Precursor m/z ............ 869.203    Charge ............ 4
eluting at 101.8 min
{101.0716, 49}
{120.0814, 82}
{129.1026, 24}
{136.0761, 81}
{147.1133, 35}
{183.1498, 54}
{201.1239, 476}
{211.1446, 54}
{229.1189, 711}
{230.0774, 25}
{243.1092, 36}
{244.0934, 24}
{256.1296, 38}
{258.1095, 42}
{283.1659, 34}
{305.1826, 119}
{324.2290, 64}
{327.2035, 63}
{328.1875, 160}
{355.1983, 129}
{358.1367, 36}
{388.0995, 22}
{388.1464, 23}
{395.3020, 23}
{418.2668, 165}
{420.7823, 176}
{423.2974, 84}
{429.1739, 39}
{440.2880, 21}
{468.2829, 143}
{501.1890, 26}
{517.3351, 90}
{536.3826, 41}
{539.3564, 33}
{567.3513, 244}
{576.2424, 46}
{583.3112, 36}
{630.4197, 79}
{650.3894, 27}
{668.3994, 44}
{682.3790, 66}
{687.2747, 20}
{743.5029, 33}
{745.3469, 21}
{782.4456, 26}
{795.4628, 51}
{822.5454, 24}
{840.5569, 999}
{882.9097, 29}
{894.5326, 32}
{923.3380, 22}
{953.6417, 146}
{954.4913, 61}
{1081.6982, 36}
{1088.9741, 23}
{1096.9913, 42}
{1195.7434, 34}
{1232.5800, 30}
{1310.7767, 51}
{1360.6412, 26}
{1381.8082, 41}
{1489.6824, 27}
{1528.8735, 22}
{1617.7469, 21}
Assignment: DLVPTGVLVTNGDYDQEQFADNQIPLLVIGTK selected as M+1 (confidence 90%)
Mods: none | Matched intensity: 88% | Backbone bonds with an ion: 19 of 31 | Protein: Rab-like protein 3 (RABL3, Q5HYI8) | Measured neutral mass: 3472.783 Da (M+1 peak) | Order not fixed by the main ion series: D1-L2, P4-G6, T10-Q18, G30-T31
Annotation:
840.5569,y8
229.1189,b2
201.1239,a2
567.3513,int(PTGVLV)
420.7823,y8^2+
418.2668,y4
328.1875,b3
953.6417,y9
468.2829,int(PTGVL)
355.1983,int(VPTG)
305.1826,y3
517.3351,y5
423.2974,int(PLLV)
120.0814,immonium F
136.0761,immonium Y
630.4197,y6
682.3790,b7
324.2290,int(IPL)
211.1446,int(IP)
183.1498,int(IP-28)
795.4628,b8
1310.7767,y12
101.0716,immonium Q
258.1095,int(QE)
1381.8082,y13
536.3826,int(PLLVI)
429.1739,int(ADNQ)
256.1296,int(PTG)
583.3112,b6
243.1092,int(NQ)
358.1367,int(DNQ)
1081.6982,y10
147.1133,y1
1195.7434,y11
743.5029,y7
894.5326,b9
230.0774,int(DN)
129.1026,y1-18
822.5454,y8-18
244.0934,int(DQ)
388.1464,int(TNGD)
1528.8735,y14

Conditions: Sample origin: Homo sapiens. Conditions of this sample: material: kidney tissue; method: LC-MS/MS, Q Exactive HF. Protein digestion was performed with trypsin. The fragments were produced by HCD.